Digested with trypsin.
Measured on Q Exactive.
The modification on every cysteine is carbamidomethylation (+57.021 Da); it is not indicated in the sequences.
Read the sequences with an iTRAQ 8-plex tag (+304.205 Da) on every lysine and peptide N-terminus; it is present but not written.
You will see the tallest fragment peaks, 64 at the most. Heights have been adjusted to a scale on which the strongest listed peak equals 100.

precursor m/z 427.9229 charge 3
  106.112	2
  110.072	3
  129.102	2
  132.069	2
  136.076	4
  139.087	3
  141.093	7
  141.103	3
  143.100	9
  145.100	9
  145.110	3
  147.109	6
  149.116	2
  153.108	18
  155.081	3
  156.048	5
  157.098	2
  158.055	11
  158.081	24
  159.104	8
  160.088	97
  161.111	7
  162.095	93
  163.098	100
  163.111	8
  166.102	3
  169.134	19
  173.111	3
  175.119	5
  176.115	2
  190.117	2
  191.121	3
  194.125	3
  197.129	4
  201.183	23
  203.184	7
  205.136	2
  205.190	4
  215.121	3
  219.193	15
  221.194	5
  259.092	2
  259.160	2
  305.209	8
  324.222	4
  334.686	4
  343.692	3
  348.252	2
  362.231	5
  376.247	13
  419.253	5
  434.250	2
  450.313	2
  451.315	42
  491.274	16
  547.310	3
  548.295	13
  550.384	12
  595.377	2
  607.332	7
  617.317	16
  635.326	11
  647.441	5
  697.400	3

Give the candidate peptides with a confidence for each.
ADGSPVK (99%)

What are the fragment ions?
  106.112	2 ?
  110.072	3 ?
  129.102	2 ?
  132.069	2 ?
  136.076	4 ?
  139.087	3 ?
  141.093	7 ?
  141.103	3 ?
  143.100	9 ?
  145.100	9 ?
  145.110	3 ?
  147.109	6 ?
  149.116	2 ?
  153.108	18 ?
  155.081	3 ?
  156.048	5 ?
  157.098	2 ?
  158.055	11 ?
  158.081	24 ?
  159.104	8 ?
  160.088	97 ?
  161.111	7 ?
  162.095	93 ?
  163.098	100 ?
  163.111	8 ?
  166.102	3 ?
  169.134	19 ?
  173.111	3 ?
  175.119	5 ?
  176.115	2 ?
  190.117	2 ?
  191.121	3 ?
  194.125	3 ?
  197.129	4 ?
  201.183	23 ?
  203.184	7 ?
  205.136	2 ?
  205.190	4 ?
  215.121	3 ?
  219.193	15 ?
  221.194	5 ?
  259.092	2 ?
  259.160	2 ?
  305.209	8 cleaved tag
  324.222	4 y3^2+
  334.686	4 ?
  343.692	3 ?
  348.252	2 a1
  362.231	5 ?
  376.247	13 b1
  419.253	5 ?
  434.250	2 ?
  450.313	2 ?
  451.315	42 y1
  491.274	16 b2
  547.310	3 ?
  548.295	13 b3
  550.384	12 y2
  595.377	2 ?
  607.332	7 a4
  617.317	16 b4-18
  635.326	11 b4
  647.441	5 y3
  697.400	3 ?